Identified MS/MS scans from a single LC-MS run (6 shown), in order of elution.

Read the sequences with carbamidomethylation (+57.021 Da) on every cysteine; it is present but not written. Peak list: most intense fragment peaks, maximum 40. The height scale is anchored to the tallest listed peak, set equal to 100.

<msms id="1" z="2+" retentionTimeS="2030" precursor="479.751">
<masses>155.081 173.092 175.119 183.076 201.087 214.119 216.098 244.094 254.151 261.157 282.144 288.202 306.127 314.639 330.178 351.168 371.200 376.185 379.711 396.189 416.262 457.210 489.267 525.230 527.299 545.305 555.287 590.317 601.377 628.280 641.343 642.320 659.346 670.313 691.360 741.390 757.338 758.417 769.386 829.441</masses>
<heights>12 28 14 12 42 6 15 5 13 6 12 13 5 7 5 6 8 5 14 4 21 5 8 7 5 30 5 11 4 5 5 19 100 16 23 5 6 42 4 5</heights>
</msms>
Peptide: EAVNEQIR (prob. 0.99)
Marked peaks: 659.346 [y5], 758.417 [y6], 201.087 [b2], 545.305 [y4], 173.092 [a2], 416.262 [y3], 642.320 [y5-NH3], 175.119 [y1], 379.711 [y6^2], 288.202 [y2], 282.144 [b3-H2O], 183.076 [b2-H2O], 371.200 [y6-NH3^2], 525.230 [b5-H2O], 214.119 [internal VN], 527.299 [y4-H2O], 330.178 [y5^2], 641.343 [y5-H2O], 244.094 [internal NE], 741.390 [y6-NH3], 396.189 [b4-H2O]
Probable co-eluting peptide: SQSQQSVTTIDNK (3+, m/z 479.24): 216.098 [b2], 261.157 [y2], 376.185 [y3], 489.267 [y4], 590.317 [y5], 691.360 [y6]

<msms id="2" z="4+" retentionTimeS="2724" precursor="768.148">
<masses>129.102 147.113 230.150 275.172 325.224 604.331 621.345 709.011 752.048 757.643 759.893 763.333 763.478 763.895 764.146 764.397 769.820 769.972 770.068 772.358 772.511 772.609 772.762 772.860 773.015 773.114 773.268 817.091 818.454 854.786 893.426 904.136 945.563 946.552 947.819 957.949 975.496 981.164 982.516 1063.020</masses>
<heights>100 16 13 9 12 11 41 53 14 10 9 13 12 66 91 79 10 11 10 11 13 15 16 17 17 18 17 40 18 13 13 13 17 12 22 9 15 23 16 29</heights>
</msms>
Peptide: KTMFLPVKPLESNSALNSQNEHTEVQK (prob. 0.90)
Marked peaks: 129.102 [y1-H2O], 764.146 [prec-NH3^4 13C], 764.397 [prec-NH3^4 13C2], 763.895 [prec-NH3^4], 709.011 [y19^3], 621.345 [b5], 817.091 [y22^3], 1063.020 [y19^2], 981.164 [y26^3], 945.563 [b8], 147.113 [y1], 893.426 [y16^2], 230.150 [b2], 854.786 [y23^3], 325.224 [internal PVK], 604.331 [y5], 957.949 [y17^2], 275.172 [y2]

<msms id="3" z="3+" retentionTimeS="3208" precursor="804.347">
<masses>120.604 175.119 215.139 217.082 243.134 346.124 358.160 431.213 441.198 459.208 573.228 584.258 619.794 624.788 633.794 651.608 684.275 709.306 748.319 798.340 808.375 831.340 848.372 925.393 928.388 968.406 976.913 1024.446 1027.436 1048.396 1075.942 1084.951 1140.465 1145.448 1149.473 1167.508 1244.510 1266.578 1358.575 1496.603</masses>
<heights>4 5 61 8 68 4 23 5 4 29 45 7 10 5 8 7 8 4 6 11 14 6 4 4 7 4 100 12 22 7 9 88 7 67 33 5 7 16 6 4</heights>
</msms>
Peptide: IEDTPCSLHNVPGCFSCFDR (prob. 0.99)
Marked peaks: 976.913 [y16^2], 1084.951 [y18^2], 243.134 [b2], 1145.448 [y9], 215.139 [a2], 573.228 [y9^2], 1149.473 [y19^2], 459.208 [b4], 358.160 [b3], 1027.436 [y17^2], 1266.578 [b11], 798.340 [prec-H2O^3], 1075.942 [y18-H2O^2], 633.794 [b11^2], 684.275 [y5], 217.082 [internal DT], 1140.465 [y19-H2O^2], 584.258 [b10^2], 928.388 [y15^2], 1048.396 [y8], 1244.510 [y10], 748.319 [y12^2], 831.340 [y6], 175.119 [y1], 624.788 [b11-H2O^2], 431.213 [a4], 1167.508 [b10], 346.124 [internal EDT], 848.372 [y14^2], 968.406 [y16-NH3^2], 441.198 [b4-H2O], 709.306 [internal PCSLHN]

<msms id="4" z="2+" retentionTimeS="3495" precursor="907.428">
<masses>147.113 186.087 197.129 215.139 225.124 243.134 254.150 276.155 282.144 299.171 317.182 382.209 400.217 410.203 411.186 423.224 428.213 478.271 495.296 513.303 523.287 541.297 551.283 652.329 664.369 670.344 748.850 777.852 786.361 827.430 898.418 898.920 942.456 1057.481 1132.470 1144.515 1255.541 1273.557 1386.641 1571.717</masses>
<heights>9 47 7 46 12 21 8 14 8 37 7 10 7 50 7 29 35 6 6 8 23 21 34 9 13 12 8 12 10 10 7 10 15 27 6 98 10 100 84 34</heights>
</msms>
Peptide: EIGQLESDDYIQFEK (prob. 0.99)
Marked peaks: 1273.557 [y10], 1144.515 [y9], 1386.641 [y11], 410.203 [b4-H2O], 186.087 [internal GQ], 215.139 [a2], 299.171 [internal IGQ], 428.213 [b4], 551.283 [y4], 1571.717 [y13], 423.224 [y3], 1057.481 [y8], 523.287 [b5-H2O], 243.134 [b2], 541.297 [b5], 942.456 [y7], 276.155 [y2], 664.369 [y5], 777.852 [y13-NH3^2], 225.124 [b2-H2O], 670.344 [b6], 1255.541 [y10-H2O], 786.361 [y13^2], 898.920 [prec-NH3^2], 827.430 [y6], 652.329 [b6-H2O], 147.113 [y1], 748.850 [y12-H2O^2], 282.144 [b3-H2O], 513.303 [a5], 411.186 [b4-NH3], 898.418 [prec-H2O^2], 400.217 [a4], 1132.470 [b10-H2O]

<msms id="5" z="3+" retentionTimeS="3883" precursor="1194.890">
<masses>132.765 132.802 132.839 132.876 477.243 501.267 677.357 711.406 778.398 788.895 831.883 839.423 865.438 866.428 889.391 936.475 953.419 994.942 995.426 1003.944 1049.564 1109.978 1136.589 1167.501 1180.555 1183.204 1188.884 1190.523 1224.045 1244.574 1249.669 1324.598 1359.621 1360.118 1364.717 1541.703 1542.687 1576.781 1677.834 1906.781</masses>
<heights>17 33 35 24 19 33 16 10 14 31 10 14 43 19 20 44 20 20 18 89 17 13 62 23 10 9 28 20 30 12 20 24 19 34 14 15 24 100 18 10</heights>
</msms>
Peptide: KKEDPISWMEGTMEDQTPDDISLASTSLSTNR (prob. 0.99)
Marked peaks: 1576.781 [y15], 1003.944 [b17^2], 1136.589 [y11], 936.475 [y9], 865.438 [y8], 1360.118 [b24^2 13C], 501.267 [b4], 788.895 [y15^2], 1224.045 [b21^2], 1188.884 [prec-H2O^3], 1167.501 [b20^2], 953.419 [b16^2], 1249.669 [y12], 889.391 [b15^2], 994.942 [b17-H2O^2], 477.243 [y4], 1359.621 [b24^2], 1677.834 [y16], 995.426 [b17-NH3^2], 1049.564 [y10], 677.357 [y6], 1541.703 [y28^2], 1364.717 [y13], 778.398 [y7], 839.423 [y16^2], 1109.978 [b19^2], 711.406 [b6], 831.883 [b14^2]

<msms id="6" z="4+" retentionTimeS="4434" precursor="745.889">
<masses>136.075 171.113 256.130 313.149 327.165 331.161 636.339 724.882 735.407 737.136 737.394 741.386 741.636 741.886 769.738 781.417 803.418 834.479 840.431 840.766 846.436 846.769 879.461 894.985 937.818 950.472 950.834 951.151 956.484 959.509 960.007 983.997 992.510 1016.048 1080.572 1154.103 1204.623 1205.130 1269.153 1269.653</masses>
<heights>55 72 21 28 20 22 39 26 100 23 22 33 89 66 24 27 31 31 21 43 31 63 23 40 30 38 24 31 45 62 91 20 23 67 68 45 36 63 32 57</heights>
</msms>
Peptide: IGSSVETFEIENLLHLSNYVVEMTKK (prob. 0.99)
Marked peaks: 735.407 [y6], 960.007 [y16^2 13C], 741.636 [prec-NH3^4], 171.113 [b2], 1080.572 [y18^2], 1016.048 [y17^2], 741.886 [prec-NH3^4 13C], 846.769 [y21^3 13C], 1205.130 [y20^2 13C], 959.509 [y16^2], 1269.653 [y21^2 13C], 136.075 [Y immonium], 956.484 [y25^3], 1154.103 [y19^2], 894.985 [y15^2], 636.339 [y5], 1204.623 [y20^2], 741.386 [prec-H2O^4], 1269.153 [y21^2], 834.479 [y7], 846.436 [y21^3], 803.418 [y20^3], 781.417 [y13^2], 724.882 [y12^2], 769.738 [y19^3], 992.510 [b18^2], 879.461 [y22^3], 331.161 [internal GSSV], 983.997 [b18-NH3^2], 327.165 [b4-H2O]

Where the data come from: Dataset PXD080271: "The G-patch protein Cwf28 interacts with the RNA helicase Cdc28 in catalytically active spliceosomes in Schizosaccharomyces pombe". Taxonomy: Schizosaccharomyces pombe. Sample details: strain: h- cwf28-TAP::KanMX4; genotype: Cwf28 C-terminally TAP-tagged; material: tandem affinity purification eluate from cells; treatment: bait: Cwf28-TAP; medium: YE + 5S, 32 °C; extract: tandem affinity purification, tryptic digest. Digestion was done with trypsin. How were the spectra acquired? On LTQ Orbitrap Elite, using HCD.